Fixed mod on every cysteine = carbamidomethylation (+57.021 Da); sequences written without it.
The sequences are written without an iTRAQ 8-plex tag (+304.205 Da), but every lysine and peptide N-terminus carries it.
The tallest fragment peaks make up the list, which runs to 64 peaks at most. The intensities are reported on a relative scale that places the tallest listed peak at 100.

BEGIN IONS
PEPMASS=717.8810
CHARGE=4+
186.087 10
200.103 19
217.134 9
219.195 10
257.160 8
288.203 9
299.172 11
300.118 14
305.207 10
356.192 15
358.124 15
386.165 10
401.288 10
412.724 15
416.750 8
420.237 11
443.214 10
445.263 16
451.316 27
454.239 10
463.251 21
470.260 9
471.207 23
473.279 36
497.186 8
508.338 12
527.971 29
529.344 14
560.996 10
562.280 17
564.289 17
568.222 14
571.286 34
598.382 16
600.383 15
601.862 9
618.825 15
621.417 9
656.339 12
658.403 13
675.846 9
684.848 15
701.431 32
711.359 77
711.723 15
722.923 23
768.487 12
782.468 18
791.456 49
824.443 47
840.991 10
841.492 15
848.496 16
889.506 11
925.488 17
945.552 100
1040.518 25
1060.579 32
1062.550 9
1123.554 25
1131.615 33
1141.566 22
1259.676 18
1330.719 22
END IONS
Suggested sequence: DSGFLTDTLGGAVAQADPFTAQLLR
Estimated confidence: 99%
Competing matches: none found
Mods: only the fixed ones; Formula: C120[13C]7H202N33[15N]O41; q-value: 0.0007; Protein: Glutathione synthetase (gshB, B5Y5J7); Residues: 141-165; Measured neutral mass: 2867.495 Da; Order taken from the database: S2-G3, L9-V13, L24-R25
Ions assigned: 288.20 = y2 | 401.29 = y3 | 529.34 = y4 | 600.38 = y5 | 701.43 = y6 | 848.50 = y7 | 945.55 = y8 | 473.28 = y8^2+ | 1060.58 = y9 | 1131.62 = y10 | 1259.68 = y11 | 1330.72 = y12 | 420.24 = b1 | 564.29 = b3 | 711.36 = b4 | 824.44 = b5 | 925.49 = b6 | 1040.52 = b7 | 1141.57 = b8 | 1123.55 = b8-18 | 186.09 = GGA internal | 200.10 = AQ internal | 299.17 = VAQ internal | 386.17 = AQAD internal

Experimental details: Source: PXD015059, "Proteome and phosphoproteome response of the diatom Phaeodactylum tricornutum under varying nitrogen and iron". Origin (species): Phaeodactylum tricornutum. Sample conditions: material: cells. Digested with trypsin. The measurements were made on LTQ Orbitrap Velos.